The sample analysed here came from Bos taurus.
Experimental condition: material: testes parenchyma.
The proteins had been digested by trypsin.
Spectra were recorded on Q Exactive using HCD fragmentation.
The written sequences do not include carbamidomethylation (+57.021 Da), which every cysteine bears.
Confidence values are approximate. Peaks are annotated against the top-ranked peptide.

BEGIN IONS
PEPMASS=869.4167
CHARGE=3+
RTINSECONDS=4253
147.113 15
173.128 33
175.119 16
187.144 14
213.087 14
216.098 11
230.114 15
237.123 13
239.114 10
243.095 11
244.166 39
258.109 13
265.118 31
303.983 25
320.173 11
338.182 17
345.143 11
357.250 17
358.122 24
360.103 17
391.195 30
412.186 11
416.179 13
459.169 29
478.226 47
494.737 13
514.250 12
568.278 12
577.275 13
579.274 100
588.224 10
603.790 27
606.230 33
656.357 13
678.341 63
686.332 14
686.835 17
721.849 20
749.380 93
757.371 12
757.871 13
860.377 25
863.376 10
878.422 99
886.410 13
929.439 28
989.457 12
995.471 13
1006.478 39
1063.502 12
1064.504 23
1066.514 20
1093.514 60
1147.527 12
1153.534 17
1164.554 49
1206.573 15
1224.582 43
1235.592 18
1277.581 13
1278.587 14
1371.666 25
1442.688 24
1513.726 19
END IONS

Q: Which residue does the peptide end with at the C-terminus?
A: R (arginine).

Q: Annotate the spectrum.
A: y1 = 175.119; int(SQ) = 216.098; int(ASA) = 230.114; int(QE) = 258.109; int(SQE) = 345.143; y3 = 391.195; int(ASQE) = 416.179; y4 = 478.226; y9-18^2+ = 494.737; b5 = 514.250; b12-18^2+ = 568.278; b12^2+ = 577.275; y5 = 579.274; b13-18^2+ = 603.790; y6 = 678.341; b14^2+ = 686.332; b14^2+ M+1 = 686.835; b15^2+ = 721.849; y7 = 749.380; b16^2+ = 757.371; b16^2+ M+1 = 757.871; y8 = 878.422; b19^2+ = 929.439; y9-17 = 989.457; b10 = 995.471; y9 = 1006.478; b11 = 1066.514; y10 = 1093.514; y11-17 = 1147.527; b12 = 1153.534; y11 = 1164.554; b13-18 = 1206.573; b13 = 1224.582; y12 = 1235.592; b14 = 1371.666; b15 = 1442.688; b16 = 1513.726

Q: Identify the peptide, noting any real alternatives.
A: AAEELSSGHLASAFAASQEAVTSSER
Match confidence: almost certain

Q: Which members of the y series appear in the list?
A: y1, y3, y4, y5, y6, y7, y8, y9, y10, y11 and y12.

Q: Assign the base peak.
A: Ion y5 is the peak at m/z 579.274: the last 5 residues (TSSER), charge 1+.